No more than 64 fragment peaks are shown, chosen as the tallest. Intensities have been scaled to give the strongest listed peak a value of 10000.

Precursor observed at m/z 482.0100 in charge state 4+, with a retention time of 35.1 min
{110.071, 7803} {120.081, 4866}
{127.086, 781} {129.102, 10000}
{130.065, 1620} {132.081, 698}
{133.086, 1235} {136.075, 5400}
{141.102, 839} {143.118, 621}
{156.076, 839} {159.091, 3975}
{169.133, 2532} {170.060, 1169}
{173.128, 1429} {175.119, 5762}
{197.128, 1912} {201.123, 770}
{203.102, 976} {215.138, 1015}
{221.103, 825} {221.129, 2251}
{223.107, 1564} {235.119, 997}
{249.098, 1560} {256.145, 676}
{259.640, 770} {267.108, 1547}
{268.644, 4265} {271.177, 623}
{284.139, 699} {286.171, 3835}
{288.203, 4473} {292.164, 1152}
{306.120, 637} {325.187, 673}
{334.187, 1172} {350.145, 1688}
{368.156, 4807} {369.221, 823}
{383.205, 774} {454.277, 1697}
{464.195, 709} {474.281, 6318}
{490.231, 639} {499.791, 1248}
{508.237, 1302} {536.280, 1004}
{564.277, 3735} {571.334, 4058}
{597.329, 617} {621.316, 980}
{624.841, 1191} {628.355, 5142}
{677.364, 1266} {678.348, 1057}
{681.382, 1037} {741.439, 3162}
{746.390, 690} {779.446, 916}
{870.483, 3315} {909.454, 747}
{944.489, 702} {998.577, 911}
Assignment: TEHPVISYKEIGPWLR (90%)
Mods: none | Formula: C90H137N23O24 | Calculated mass: 1924.0207 Da | Intensity explained: 67% | Bond coverage: 11 of 15 | Taxon: Homo sapiens | Observed mass: 1924.011 Da | Order not shown by the fragments: T1-H3, P4-V5, S7-Y8
Labelled peaks:
175.12	y1
288.20	y2
474.28	y3
571.33	y4
286.17	y4 2+
628.36	y5
741.44	y6
870.48	y7
998.58	y8
499.79	y8 2+
624.84	y10 2+
681.38	y11 2+
779.45	y13 2+
368.16	b3
564.28	b5
677.36	b6
271.18	y2-NH3
350.15	b3-H2O
909.45	b8-H2O
203.10	a2
536.28	a5
169.13	PV-CO internal
173.13	IS-CO internal
197.13	PV internal
201.12	IS internal
235.12	HP internal
249.10	EH-H2O internal
256.15	PW-CO internal
267.11	EH internal
284.14	PW internal
292.16	YK internal
334.19	HPV internal
508.24	SYKE internal
110.07	H immonium
136.08	Y immonium
159.09	W immonium

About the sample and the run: The material is from Homo sapiens. Sample details: material: urine; clinical group: healthy; extract: protein fraction (ultrafiltration retentate, digested); fraction: fraction 7-9; method: LC-MS/MS, Q Exactive. MS/MS fragmentation: HCD.